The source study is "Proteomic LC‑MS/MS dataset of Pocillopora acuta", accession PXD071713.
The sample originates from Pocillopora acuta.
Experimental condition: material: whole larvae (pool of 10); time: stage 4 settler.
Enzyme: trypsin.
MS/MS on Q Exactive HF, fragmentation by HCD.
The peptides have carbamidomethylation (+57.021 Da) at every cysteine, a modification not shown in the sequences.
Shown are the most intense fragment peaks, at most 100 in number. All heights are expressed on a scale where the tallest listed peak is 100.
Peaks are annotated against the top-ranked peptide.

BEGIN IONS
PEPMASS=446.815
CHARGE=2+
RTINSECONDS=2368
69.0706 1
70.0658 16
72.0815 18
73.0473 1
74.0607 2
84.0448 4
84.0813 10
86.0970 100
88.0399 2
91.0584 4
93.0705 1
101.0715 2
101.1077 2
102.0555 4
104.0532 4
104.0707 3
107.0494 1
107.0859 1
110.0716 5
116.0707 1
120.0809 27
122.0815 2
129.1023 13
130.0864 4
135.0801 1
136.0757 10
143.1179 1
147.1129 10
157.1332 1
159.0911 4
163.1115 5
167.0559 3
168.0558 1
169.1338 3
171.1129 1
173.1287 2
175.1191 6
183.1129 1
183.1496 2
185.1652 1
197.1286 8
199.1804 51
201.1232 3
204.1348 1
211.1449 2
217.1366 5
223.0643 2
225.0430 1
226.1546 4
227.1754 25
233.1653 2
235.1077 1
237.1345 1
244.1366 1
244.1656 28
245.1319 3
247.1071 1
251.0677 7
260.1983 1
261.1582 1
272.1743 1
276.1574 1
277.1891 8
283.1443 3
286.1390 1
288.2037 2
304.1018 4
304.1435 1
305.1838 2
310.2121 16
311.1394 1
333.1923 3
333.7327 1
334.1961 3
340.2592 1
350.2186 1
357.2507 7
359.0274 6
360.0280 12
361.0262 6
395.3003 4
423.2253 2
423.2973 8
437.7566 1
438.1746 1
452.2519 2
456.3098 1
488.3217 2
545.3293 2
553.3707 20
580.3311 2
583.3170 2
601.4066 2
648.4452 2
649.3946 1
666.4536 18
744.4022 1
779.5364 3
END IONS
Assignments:
ion	m/z
y1 +K	147.11
y2 +P	244.17
y3 +L	357.25
y5 +PV	553.37
y5^2+	277.19
y6 +L	666.45
y6^2+	333.73
y7 +I	779.54
b2 +LI	227.18
b3 +L	340.26
y1-H2O	129.10
y1-NH3	130.09
y2-H2O	226.15
a2	199.18
internal PV-CO	169.13
internal LP-CO	183.15
internal PV	197.13
internal LP	211.14
internal LPV	310.21
internal ILPV	423.30
immonium P	70.07
immonium V	72.08
immonium K-NH3	84.08
immonium L/I	86.10
immonium K	101.11
Ranked matches:
  LILPVLPK: secure
PTMs: none; Molecular formula: C45H81N9O9; Calculated mass: 891.6157 Da; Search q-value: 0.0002; Precursor neutral mass: 891.615 Da